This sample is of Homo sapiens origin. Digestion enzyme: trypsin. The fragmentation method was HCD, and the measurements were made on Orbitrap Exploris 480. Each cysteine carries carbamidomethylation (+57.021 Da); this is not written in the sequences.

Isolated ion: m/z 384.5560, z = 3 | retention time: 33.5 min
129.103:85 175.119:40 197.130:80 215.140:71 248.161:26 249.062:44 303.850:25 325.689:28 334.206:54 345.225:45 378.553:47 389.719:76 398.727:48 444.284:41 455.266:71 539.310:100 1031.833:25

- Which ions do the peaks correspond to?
  175.119 (y1); 215.140 (a2); 303.850 (y8^3); 325.689 (y6-NH3^2); 334.206 (y6^2); 345.225 (y3); 378.553 (precursor-H2O^3); 389.719 (y7-H2O^2); 398.727 (y7^2); 455.266 (y8^2); 539.310 (y5)

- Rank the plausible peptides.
  1) ELIEKGHGIR [99%]